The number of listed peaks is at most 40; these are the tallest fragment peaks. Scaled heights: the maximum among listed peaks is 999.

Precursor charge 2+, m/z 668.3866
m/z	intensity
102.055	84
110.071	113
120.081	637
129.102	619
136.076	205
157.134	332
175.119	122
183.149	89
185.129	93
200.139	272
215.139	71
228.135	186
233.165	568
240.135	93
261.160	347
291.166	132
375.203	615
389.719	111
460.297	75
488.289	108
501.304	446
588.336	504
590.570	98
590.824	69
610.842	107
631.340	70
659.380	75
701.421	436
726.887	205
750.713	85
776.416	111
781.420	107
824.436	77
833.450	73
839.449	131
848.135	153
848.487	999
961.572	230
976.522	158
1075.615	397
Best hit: FLNIFISPIGSK
Est. probability: 0.99
Calculated monoisotopic mass: 1334.7598 Da; Explained intensity: 70%; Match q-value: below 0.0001; Measured neutral mass: 1334.759 Da; Order not shown by the fragments: F1-L2, P8-I9, G10-K12
Labelled peaks:
102.055	84	n/a
110.071	113	n/a
120.081	637	imm(F)
129.102	619	y1-H2O
136.076	205	n/a
157.134	332	n/a
175.119	122	n/a
183.149	89	n/a
185.129	93	n/a
200.139	272	LN-CO internal
215.139	71	n/a
228.135	186	LN internal
233.165	568	a2
240.135	93	n/a
261.160	347	b2
291.166	132	y3
375.203	615	b3
389.719	111	n/a
460.297	75	n/a
488.289	108	b4
501.304	446	y5
588.336	504	y6
590.570	98	n/a
590.824	69	n/a
610.842	107	n/a
631.340	70	n/a
659.380	75	parent-H2O++
701.421	436	y7
726.887	205	n/a
750.713	85	n/a
776.416	111	n/a
781.420	107	n/a
824.436	77	n/a
833.450	73	n/a
839.449	131	n/a
848.135	153	n/a
848.487	999	y8
961.572	230	y9
976.522	158	n/a
1075.615	397	y10

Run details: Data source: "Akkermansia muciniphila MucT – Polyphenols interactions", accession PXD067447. The biological material was derived from Akkermansia muciniphila ATCC BAA-835. Sample details: strain: MucT (ATCC BAA-835); material: cells; medium: basal medium; treatment: vehicle control; time: 21 h. Digestion: trypsin. Data were collected with HCD fragmentation on Orbitrap Exploris 480.